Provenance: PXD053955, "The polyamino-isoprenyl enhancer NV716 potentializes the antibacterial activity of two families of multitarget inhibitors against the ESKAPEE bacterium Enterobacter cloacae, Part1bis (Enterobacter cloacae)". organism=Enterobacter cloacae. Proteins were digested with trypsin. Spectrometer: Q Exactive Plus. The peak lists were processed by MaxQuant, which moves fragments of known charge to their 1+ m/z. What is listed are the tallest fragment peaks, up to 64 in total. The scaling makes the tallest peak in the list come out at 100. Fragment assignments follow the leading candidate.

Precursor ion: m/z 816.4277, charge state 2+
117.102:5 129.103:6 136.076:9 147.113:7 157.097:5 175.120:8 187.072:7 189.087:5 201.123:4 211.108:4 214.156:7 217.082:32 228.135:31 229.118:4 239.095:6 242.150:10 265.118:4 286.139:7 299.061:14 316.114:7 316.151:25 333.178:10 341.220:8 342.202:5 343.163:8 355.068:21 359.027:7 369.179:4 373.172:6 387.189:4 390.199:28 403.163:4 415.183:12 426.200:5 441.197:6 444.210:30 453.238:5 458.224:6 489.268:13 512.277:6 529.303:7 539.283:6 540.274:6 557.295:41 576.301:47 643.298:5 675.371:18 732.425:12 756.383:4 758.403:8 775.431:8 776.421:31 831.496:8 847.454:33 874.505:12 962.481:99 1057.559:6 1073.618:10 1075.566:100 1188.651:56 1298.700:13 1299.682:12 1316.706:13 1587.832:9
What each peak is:
* 129.103 = y_1-H2O
* 147.113 = y_1
* 187.072 = int DA
* 189.087 = a_2
* 201.123 = int TV
* 214.156 = int QL-CO
* 217.082 = b_2
* 228.135 = int VQ
* 229.118 = int ID
* 242.150 = int QL
* 316.151 = b_3
* 341.220 = int VQL
* 342.202 = int LID
* 343.163 = int DVQ
* 373.172 = y_3-NH3
* 387.189 = int DATV
* 390.199 = y_3
* 426.200 = b_4-H2O
* 444.210 = b_4
* 489.268 = y_4
* 529.303 = a_5
* 539.283 = b_5-H2O
* 557.295 = b_5
* 576.301 = y_5
* 675.371 = y_6
* 758.403 = y_7-H2O
* 776.421 = y_7
* 847.454 = y_8
* 962.481 = y_9
* 1057.559 = y_10-H2O
* 1075.566 = y_10
* 1188.651 = y_11
* 1298.700 = y_12-H2O
* 1299.682 = y_12-NH3
* 1316.706 = y_12
Best candidate: TDVQLIDATVSVNEK
Estimated confidence: confident, 99%
Lower-ranked matches: none found
Mods: none
Calculated monoisotopic mass: 1630.8414 Da
Mass error: -0.3 ppm
Share of listed intensity explained: 77%
Bonds covered: 12 of 14
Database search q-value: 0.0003
Precursor neutral mass: 1630.841 Da
Residues the ladder does not order: T1-D2, N13-E14